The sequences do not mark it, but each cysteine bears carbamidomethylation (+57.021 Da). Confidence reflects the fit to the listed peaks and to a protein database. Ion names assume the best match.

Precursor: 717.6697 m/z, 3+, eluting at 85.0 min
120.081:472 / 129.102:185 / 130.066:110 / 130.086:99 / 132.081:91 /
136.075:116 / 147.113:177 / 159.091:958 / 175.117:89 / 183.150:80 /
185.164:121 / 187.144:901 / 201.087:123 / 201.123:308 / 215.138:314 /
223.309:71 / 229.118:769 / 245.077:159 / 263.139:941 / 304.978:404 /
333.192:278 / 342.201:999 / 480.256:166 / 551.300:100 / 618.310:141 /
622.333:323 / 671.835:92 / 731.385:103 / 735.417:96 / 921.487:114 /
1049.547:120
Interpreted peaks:
147.113  y1 +K
333.192  y2 +W
480.256  y3 +F
551.300  y4 +A
622.333  y5 +A
735.417  y6 +L
921.487  y7 +W
1049.547  y9 +GA
215.138  b2 +TL
129.102  y1-H2O
130.086  y1-NH3
187.144  a2
201.087  EA internal
245.077  DE internal
120.081  imm(F)
159.091  imm(W)
Peptide candidates:
  TLADEDEAEQGAWLAAFWK: 0.99
Mods: none | Theoretical neutral mass: 2149.9956 Da | Precursor error: -3.9 ppm | Bonds covered: 9 of 18 | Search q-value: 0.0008 | Neutral mass: 2149.987 Da | Residues the ladder does not order: T1-L2, A3-Q10, G11-A12

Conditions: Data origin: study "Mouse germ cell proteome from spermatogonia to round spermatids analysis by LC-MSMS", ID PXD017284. The analysed material came from Mus musculus. The sample: material: male germ cells; fraction: fraction 2. Digestion protease: trypsin. Precursors were fragmented using HCD; instrument: Q Exactive HF.